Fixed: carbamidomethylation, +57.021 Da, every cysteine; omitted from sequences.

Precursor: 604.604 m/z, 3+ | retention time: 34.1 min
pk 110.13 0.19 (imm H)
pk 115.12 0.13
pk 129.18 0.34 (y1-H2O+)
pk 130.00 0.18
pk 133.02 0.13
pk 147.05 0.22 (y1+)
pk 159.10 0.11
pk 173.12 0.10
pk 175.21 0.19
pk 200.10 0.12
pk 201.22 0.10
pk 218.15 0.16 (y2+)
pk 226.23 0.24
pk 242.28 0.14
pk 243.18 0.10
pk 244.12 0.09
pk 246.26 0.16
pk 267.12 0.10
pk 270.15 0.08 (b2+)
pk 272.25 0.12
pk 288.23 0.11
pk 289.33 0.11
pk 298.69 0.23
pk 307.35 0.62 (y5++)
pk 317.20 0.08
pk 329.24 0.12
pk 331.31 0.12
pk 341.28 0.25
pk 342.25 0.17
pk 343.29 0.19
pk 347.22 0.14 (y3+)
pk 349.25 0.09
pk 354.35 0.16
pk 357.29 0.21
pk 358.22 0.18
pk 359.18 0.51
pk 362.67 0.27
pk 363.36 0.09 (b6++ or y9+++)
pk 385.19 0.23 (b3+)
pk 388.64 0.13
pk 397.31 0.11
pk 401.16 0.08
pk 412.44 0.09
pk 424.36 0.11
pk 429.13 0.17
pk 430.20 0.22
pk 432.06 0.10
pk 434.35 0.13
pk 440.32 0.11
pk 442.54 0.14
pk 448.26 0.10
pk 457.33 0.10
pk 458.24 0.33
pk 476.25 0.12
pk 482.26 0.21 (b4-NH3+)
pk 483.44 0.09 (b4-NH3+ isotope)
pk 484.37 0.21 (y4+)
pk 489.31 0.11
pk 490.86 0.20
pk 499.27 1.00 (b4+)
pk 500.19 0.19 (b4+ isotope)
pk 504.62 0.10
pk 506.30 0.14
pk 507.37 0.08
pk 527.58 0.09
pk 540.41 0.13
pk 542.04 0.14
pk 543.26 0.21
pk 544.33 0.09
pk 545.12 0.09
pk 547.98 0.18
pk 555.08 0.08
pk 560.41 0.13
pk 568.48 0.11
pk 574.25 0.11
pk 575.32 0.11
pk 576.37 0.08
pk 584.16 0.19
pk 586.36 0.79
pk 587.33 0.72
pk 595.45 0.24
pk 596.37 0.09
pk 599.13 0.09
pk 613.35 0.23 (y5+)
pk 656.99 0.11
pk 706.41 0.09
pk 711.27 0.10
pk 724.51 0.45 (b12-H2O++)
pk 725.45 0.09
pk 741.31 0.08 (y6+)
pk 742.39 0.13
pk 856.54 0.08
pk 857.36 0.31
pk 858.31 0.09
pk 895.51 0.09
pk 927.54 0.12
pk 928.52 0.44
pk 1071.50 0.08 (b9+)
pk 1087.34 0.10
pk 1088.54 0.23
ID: LRDNPECADQEHEAK (99%)
Calculated monoisotopic mass: 1810.7904 Da
Share of listed intensity explained: 26%
Backbone bonds with an ion: 9 of 14
Observed mass: 1810.790 Da

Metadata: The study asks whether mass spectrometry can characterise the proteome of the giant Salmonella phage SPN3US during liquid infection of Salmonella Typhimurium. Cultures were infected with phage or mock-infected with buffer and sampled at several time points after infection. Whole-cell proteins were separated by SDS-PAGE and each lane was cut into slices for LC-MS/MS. The sample: organism: Salmonella enterica serovar Typhimurium; material: cells; medium: M9CA medium with glucose. Digested with trypsin. Run on Orbitrap Fusion Lumos. The fragment scans are low resolution (about ±0.5 m/z).